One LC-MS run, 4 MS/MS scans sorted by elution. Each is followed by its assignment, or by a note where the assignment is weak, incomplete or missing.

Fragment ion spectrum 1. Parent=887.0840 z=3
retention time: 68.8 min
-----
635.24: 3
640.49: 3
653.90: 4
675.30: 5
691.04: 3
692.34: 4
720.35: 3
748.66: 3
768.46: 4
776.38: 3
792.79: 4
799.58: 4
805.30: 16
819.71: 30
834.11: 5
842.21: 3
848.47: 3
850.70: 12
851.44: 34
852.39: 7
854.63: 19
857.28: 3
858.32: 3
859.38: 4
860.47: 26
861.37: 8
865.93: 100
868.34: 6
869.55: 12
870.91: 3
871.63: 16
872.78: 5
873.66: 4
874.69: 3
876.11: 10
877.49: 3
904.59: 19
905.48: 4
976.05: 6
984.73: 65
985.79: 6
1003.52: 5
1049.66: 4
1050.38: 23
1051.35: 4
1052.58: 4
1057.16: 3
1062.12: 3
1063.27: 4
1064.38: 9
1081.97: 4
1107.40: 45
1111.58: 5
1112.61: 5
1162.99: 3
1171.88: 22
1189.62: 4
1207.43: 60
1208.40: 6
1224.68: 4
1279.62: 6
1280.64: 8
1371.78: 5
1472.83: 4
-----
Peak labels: 984.73 y18(2+), 1207.43 y22(2+), 1107.40 y20(2+), 819.71 y15(2+), 1050.38 y19(2+), 1171.88 y21(2+), 904.59 y17(2+), 805.30 y22(3+), 876.11 y16(2+), 1280.64 y23(2+), 1003.52 y9, 675.30 b6-17, 692.34 b6, 653.90 y12(2+)
Proposed sequence: VFAENMC[Carbamidomethyl]GLSEDATMTK[Carbamidomethyl]ESAVIAK, probability 40%; alternatively VFAENMC[Carbamidomethyl]GLSEDATMTKE[Carbamidomethyl]SAVIAK, probability 10%; alternatively VFAENMC[Carbamidomethyl]GLSEDATMTKESAVIAK[Carbamidomethyl], probability 10%; alternatively VFAENMC[Carbamidomethyl]GLSEDATM[Carbamidomethyl]TKESAVIAK, probability 5%; alternatively none of these, probability 35%
Neutral mass: 2658.230 Da

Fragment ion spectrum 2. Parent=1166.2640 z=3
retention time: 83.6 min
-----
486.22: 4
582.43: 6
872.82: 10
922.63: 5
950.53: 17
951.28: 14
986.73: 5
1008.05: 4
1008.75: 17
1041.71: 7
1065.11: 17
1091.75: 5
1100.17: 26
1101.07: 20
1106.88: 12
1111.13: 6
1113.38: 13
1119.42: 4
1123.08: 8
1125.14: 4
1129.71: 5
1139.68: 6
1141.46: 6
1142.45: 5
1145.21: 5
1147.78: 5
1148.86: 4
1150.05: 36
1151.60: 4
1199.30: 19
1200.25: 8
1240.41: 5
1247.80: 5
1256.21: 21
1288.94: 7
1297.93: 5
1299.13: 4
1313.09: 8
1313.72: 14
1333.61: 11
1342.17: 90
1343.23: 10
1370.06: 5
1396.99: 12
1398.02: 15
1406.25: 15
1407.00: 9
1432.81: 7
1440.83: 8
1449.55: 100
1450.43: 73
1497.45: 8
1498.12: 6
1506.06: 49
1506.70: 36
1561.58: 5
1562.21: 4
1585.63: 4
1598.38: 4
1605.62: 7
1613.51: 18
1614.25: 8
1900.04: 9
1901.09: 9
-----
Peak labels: 1449.55 y27(2+), 1342.17 y25(2+), 1506.06 y28(2+), 1150.05 y21(2+), 1256.21 y23(2+), 1065.11 y19(2+), 1008.75 y18(2+), 1406.25 y26(2+), 1398.02 b27(2+) or y26-17(2+), 1313.72 y11, 1333.61 b26(2+), 872.82 y15(2+), 1497.45 y28-18(2+) or b29(2+), 1440.83 y27-18(2+), 582.43 b6-17, 922.63 y16(2+), 486.22 b5
Proposed sequence: AAQSQLSQGDLVVAIDGVNTDTMTHLEAQN[Deamidated]KIK, probability 50%; alternatively AAQSQLSQGDLVVAIDGVNTDTMTHLEAQ[Deamidated]NKIK, probability 30%; alternatively AAQSQLSQGDLVVAIDGVN[Deamidated]TDTMTHLEAQNKIK, probability 10%; alternatively none of these, probability 10%
Taxon: Mus musculus | Neutral mass: 3495.770 Da

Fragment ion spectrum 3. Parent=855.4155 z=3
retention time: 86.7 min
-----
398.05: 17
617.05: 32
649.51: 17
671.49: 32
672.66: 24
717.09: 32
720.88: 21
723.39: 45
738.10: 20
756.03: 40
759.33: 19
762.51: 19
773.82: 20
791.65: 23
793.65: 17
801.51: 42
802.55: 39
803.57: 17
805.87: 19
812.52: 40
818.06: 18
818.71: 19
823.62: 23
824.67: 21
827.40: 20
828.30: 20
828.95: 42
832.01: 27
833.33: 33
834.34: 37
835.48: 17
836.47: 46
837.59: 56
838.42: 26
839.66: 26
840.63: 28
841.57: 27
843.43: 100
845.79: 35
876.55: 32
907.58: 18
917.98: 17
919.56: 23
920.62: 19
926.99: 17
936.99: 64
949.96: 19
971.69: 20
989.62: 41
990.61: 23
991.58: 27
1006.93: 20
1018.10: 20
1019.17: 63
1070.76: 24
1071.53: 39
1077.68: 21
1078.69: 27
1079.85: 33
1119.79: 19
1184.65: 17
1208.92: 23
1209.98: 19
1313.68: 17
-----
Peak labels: 989.62 y9, 1079.85 b19(2+), 876.55 y8, 617.05 y12(2+), 717.09 y19(3+), 1070.76 b19-18(2+) or y10-18, 990.61 y9 iso1, 1018.10 y18(2+), 738.10 y14(2+), 762.51 y7, 649.51 y6
Proposed sequence: EGNDLYHEMIESGVINLKDATSK picked at isotope +1, probability 85%; alternatively none of these, probability 15%
Modified residues: none | Theoretical neutral mass: 2562.2272 Da | Intensity explained: 16% | Backbone bonds with an ion: 9 of 22 | Taxon: Mus musculus | Neutral mass: 2563.225 Da (M+1 peak)

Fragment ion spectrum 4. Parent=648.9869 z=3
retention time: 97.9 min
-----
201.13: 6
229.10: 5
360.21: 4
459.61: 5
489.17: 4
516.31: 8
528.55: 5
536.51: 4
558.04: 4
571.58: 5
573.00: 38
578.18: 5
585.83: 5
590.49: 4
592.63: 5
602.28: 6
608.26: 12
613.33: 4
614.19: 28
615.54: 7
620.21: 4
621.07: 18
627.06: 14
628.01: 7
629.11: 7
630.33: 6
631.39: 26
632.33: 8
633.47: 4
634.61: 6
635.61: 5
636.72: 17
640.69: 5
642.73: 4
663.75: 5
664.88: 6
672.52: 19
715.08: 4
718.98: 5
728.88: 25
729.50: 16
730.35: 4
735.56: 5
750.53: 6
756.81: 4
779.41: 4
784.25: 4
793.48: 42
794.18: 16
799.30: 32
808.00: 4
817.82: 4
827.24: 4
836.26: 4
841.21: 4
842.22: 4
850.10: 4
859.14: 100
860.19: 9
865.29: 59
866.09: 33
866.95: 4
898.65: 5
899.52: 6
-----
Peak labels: 859.14 y14(2+), 793.48 y13(2+), 573.00 y9(2+), 728.88 y12(2+), 672.52 y11(2+), 608.26 y10(2+), 516.31 y8(2+), 201.13 a2, 602.28 b5, 489.17 b4, 360.21 b3
Proposed sequence: DLMELQALIDSH[Carbamidomethyl]FEAR, probability 40%; alternatively DLMELQALID[Carbamidomethyl]SHFEAR, probability 15%; alternatively DLMELQALIDSHFE[Carbamidomethyl]AR, probability 15%; alternatively none of these, probability 30%
Neutral mass: 1943.939 Da

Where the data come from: The sample comes from Mus musculus. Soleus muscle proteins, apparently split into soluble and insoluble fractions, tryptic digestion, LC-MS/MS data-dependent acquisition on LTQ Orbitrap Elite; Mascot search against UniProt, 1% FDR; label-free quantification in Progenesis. Protease used: trypsin. Fragmentation was carried out by CID, with LTQ Orbitrap Elite as the instrument. Expect fragment mass errors of up to 0.5 m/z.